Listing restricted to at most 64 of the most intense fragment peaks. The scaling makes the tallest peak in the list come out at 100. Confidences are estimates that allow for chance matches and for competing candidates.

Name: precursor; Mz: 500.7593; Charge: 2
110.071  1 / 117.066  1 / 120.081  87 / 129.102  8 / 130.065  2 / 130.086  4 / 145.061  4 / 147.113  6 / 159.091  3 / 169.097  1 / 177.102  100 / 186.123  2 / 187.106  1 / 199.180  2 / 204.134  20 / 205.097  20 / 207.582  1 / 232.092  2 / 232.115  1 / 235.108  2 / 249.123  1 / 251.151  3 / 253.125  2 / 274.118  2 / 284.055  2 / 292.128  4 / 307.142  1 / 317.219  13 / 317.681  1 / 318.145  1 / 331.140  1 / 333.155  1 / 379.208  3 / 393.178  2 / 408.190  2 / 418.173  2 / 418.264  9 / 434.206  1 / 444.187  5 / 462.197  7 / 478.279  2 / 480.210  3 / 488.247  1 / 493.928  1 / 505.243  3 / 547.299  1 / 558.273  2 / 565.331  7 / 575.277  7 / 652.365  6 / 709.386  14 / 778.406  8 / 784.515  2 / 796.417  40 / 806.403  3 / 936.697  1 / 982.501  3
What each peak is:
147.113 y1 +K
204.134 y2 +G
317.219 y3 +I
418.264 y4 +T
565.331 y5 +F
652.365 y6 +S
709.386 y7 +G
796.417 y8 +S
205.097 b2 +GF
292.128 b3 +S
129.102 y1-H2O
130.086 y1-NH3
186.123 y2-H2O
187.106 y2-NH3
317.681 y6-H2O++
778.406 y8-H2O
274.118 b3-H2O
331.140 b4-H2O
418.173 b5-H2O
177.102 a2
117.066 int(SG-CO)
145.061 int(SG)
232.092 int(SGS)
235.108 int(FS)
249.123 int(FT)
393.178 int(GSFT)
120.081 immonium F
Interpretation: GFSGSFTIGK
Certainty: firm, 99%
Mods: none
Molecular formula: C46H69N11O14
Calculated mass: 999.5025 Da
Error: +1.5 ppm
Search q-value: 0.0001
Stretches of unproven order: G1-F2

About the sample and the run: Species of origin: Danio rerio. Recorded for this sample: material: larval heads. The proteins underwent trypsin digestion. The spectra were recorded on Q Exactive. Peaks come from MaxQuant's processed lists, in which most multiply charged fragments are given as 1+.